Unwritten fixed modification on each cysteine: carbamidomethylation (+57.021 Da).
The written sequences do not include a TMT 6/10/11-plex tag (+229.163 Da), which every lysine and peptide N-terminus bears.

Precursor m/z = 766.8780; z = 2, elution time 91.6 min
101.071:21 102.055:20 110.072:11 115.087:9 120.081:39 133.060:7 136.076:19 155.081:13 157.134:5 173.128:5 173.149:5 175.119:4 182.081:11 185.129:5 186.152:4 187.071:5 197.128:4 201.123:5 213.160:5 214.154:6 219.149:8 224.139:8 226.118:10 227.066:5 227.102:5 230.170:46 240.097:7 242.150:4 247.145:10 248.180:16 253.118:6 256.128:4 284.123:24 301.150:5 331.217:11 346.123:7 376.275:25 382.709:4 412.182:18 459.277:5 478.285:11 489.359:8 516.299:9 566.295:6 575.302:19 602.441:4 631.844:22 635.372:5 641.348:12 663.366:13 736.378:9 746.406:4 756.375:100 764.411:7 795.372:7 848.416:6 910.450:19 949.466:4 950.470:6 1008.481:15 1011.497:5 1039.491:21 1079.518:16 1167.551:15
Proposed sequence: TFYDPGEQIAY, 99%
Calculated monoisotopic mass: 1531.7398 Da
Precursor mass error: +1.1 ppm
Matched intensity: 51%
Protein match: Beta-2-glycoprotein 1 (APOH, P33703)
Location: 39-49
Protein's organism: Canis lupus
Neutral mass: 1531.741 Da
Termini: one end was not made by the enzyme
Residues whose order the peaks leave open: P5-G6
Marked peaks:
| m/z | ion |
|---|---|
| 101.071 | immonium Q |
| 102.055 | immonium E |
| 120.081 | immonium F |
| 136.076 | immonium Y |
| 182.081 | y1 |
| 230.170 | whole tag |
| 253.118 | y2 |
| 284.123 | internal PGE |
| 331.217 | b1 |
| 412.182 | internal PGEQ |
| 478.285 | b2 |
| 641.348 | b3 |
| 756.375 | b4 |
| 910.450 | b6 |
| 1011.497 | a7 |
| 1039.491 | b7 |
| 1167.551 | b8 |

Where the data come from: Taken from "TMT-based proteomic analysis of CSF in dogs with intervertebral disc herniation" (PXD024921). Species of origin: Canis lupus familiaris. Protease for the digest: trypsin. Acquisition instrument: Q Exactive Plus.